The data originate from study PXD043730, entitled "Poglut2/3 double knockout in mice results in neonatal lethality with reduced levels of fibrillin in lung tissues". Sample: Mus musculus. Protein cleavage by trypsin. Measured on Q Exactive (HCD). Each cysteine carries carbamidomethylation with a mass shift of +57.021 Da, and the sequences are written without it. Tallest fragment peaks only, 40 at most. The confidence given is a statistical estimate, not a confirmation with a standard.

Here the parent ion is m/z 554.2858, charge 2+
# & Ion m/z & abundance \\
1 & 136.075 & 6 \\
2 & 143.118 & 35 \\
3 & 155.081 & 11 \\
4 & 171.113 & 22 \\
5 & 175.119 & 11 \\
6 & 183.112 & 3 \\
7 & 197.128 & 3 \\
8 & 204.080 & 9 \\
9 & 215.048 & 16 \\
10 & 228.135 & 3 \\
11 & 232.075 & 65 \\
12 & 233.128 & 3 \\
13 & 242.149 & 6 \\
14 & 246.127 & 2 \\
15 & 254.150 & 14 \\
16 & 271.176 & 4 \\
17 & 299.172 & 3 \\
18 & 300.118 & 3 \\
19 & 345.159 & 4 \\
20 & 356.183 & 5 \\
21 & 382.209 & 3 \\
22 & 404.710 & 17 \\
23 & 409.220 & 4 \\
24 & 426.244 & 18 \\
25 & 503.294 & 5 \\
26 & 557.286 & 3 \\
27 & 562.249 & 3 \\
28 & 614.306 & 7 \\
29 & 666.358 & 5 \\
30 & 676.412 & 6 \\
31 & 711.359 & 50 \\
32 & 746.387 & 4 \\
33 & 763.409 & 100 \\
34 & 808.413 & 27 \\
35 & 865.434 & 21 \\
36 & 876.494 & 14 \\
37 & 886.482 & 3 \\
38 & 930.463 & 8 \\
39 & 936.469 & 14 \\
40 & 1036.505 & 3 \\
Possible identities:
1. ACIPYSQLR: 99%
Modifications: only the fixed ones; Elemental formula: C48H78N14O14S; Mass error: +2.5 ppm; Matched intensity: 44%; Backbone bonds with an ion: 5 of 8; Cleavage: one end was not made by the enzyme
Labelled peaks:
y1	175.12
y4	503.29
y5	666.36
y6	763.41
y6^2	382.21
y7	876.49
b2	232.08
b3	345.16
y2-NH3	271.18
y6-NH3	746.39
a2	204.08
int. QL	242.15
imm(Y)	136.08